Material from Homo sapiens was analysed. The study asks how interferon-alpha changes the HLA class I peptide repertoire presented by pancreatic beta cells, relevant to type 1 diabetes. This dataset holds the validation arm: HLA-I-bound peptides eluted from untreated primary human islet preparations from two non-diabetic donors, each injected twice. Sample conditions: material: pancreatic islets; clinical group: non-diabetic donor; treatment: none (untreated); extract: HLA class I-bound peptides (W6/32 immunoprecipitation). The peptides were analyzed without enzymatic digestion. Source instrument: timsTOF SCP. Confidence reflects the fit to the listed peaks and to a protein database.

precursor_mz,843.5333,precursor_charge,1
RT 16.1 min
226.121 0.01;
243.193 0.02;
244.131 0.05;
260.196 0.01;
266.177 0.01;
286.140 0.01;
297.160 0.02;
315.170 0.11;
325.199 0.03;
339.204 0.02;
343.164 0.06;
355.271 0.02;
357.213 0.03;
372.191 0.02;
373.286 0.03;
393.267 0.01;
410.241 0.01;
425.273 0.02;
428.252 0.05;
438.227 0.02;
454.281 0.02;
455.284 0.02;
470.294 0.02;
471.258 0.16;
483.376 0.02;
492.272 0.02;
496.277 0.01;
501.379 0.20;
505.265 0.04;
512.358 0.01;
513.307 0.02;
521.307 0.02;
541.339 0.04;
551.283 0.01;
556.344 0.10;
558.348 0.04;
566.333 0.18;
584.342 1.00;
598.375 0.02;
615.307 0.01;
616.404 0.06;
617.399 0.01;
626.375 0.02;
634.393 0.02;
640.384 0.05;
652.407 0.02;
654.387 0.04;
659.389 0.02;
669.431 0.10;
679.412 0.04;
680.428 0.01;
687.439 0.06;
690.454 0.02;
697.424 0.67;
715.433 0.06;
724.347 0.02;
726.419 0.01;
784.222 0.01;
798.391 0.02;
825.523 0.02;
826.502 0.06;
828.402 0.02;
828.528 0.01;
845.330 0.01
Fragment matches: {"internal DK": 244.131, "y2": 260.196, "internal VAD": 286.140, "a4": 315.170, "b4": 343.164, "y3-H2O": 355.271, "internal DKI": 357.213, "y3": 373.286, "internal ADKI": 428.252, "internal DKIL": 470.294, "b5": 471.258, "y4": 501.379, "a6": 556.344, "b6-H2O": 566.333, "b6": 584.342, "y5": 616.404, "y5 isotope": 617.399, "y6-H2O": 669.431, "b7-H2O": 679.412, "y6": 687.439, "b7": 697.424, "precursor-H2O": 825.523, "precursor-NH3": 826.502}
Top candidate: GVADKILK [99%]
PTMs: none
Elemental formula: C38H70N10O11
Calculated mass: 842.5226 Da
Intensity explained: 78%
Cleavages seen: 6 of 7
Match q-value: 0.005
Protein match: N-myc-interactor (NMI, Q13287)
Taxon: Homo sapiens